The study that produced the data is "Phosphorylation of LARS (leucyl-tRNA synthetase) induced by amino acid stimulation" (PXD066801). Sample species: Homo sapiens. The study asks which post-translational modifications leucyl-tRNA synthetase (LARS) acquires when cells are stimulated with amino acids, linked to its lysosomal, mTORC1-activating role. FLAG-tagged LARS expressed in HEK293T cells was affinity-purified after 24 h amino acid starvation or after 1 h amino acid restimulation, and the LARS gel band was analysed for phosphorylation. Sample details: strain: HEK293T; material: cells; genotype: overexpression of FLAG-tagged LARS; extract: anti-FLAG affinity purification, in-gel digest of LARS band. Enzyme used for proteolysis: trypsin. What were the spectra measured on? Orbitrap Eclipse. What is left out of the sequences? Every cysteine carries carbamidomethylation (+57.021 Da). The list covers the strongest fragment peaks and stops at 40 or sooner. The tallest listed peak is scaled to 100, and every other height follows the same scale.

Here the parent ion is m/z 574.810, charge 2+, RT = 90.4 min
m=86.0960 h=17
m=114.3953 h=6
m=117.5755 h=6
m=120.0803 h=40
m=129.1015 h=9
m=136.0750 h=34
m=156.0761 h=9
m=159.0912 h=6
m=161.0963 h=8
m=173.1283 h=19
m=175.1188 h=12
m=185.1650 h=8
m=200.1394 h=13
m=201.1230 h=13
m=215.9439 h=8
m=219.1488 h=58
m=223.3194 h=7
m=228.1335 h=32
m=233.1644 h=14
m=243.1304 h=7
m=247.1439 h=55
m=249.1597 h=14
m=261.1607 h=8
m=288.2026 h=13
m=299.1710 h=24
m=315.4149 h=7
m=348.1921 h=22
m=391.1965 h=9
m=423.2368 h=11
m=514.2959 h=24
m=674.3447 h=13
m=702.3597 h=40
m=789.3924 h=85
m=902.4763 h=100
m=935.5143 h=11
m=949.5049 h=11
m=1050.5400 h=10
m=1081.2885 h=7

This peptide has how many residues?
The peptide is 10 residues long.

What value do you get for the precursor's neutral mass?
1147.605 Da [(m/z − 1.00728) × 2].

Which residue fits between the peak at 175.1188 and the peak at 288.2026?
Gap: 113.0838 | Match: leucine or isoleucine (L/I) | Residue mass: 113.0841

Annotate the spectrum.
902.4763	y8
789.3924	y7
219.1488	a2
247.1439	b2
120.0803	imm(F)
702.3597	y6
514.2959	y4
348.1921	int FLS
173.1283	int LS-CO
86.0960	imm(L/I)
233.1644	int FL-CO
201.1230	int LS
288.2026	y2
175.1188	y1
261.1607	int FL

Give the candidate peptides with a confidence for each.
  VFLSGMPELR | secure, 99%

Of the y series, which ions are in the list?
y1, y2, y4, y6, y7 and y8.

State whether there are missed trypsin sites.
No missed sites.

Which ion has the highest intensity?
The ion at m/z 902.4763 is y8, corresponding to the last 8 residues (LSGMPELR), charge 1+.

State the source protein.
AP-1 complex subunit mu-2 (AP1M2, Q9Y6Q5), residues 202 to 211 (shared; other genes: 1).